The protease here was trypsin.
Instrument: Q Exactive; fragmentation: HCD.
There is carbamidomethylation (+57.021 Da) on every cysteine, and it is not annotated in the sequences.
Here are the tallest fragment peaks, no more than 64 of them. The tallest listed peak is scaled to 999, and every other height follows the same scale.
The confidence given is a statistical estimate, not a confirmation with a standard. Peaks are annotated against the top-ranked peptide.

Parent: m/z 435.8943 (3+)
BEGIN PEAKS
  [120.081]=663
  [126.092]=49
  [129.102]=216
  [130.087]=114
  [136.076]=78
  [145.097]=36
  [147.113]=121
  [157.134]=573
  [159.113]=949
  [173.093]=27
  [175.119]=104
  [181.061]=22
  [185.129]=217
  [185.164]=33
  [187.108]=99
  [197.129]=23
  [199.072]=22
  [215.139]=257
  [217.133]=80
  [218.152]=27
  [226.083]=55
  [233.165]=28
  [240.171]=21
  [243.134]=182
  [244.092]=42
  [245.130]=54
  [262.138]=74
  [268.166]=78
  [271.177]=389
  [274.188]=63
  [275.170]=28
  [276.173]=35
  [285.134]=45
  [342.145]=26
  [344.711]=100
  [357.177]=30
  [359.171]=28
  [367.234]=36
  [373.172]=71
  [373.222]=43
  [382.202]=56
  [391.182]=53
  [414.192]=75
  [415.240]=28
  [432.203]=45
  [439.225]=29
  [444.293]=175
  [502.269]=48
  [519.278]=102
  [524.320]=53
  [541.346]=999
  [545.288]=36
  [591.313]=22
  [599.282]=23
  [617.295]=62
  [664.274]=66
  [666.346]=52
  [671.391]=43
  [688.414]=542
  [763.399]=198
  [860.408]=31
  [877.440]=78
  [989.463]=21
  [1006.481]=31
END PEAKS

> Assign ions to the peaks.
F immonium 120.081
y1-H2O+ 129.102
y1-NH3+ 130.087
y1+ 147.113
a2+ 159.113
b2+ 187.108
y2+ 262.138
internal LEN 357.177
internal NPF 359.171
y3-H2O+ 373.172
internal PFK 373.222
y6++ 382.202
y3+ 391.182
y7++ 439.225
internal PFKE 502.269
y4+ 519.278
internal PFKED 617.295
y5+ 666.346
y6+ 763.399
y7-NH3+ 860.408
y7+ 877.440
y8-NH3+ 989.463
y8+ 1006.481

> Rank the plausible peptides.
SVLENPFKEDK
Confidence: secure
Close rivals: none close

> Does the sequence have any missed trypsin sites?
1 found, after K8.

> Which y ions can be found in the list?
y1, y2, y3, y4, y5, y6, y7 and y8.

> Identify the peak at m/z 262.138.
The annotation at m/z 262.138 is y2+, which stands for the last 2 residues (DK), charge 1+.

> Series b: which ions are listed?
b2.